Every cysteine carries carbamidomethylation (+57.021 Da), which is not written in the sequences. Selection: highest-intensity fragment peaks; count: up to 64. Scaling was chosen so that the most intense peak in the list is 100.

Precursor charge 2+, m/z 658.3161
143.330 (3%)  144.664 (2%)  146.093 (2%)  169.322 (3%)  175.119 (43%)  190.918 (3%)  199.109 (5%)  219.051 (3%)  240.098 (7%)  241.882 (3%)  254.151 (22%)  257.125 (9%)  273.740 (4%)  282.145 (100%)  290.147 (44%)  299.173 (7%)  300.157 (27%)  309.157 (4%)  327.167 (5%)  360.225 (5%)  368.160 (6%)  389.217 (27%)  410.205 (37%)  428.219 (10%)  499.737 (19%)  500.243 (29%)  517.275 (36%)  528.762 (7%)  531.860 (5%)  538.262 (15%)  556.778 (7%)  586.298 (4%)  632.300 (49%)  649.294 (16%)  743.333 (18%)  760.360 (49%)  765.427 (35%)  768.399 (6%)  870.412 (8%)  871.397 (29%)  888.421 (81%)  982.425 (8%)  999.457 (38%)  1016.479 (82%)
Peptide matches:
* (ac)-EKQQQDQVDR 98%
Mods: acetylation on the N-terminus | Chemical formula: C52H86N18O22 | Mass error: +0.9 ppm | Matched intensity: 81%
Fragment matches: {"175.12": "y1", "257.13": "internal QQ", "282.15": "b2-H2O", "290.15": "y2", "300.16": "b2", "389.22": "y3", "410.21": "b3-H2O", "428.22": "b3", "499.74": "y8-H2O++", "500.24": "y4-NH3", "517.28": "y4", "538.26": "b4-H2O", "632.30": "y5", "743.33": "y6-NH3", "760.36": "y6", "870.41": "y7-H2O", "871.40": "y7-NH3", "888.42": "y7", "999.46": "y8-NH3", "1016.48": "y8"}

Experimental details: Sample from Homo sapiens. Conditions of this sample: run type: fraction series; strain: Jurkat; material: cell lysate; extract: ubiquitinated peptides (COFRADIC enrichment); method: Q Exactive. The fragments were produced by HCD.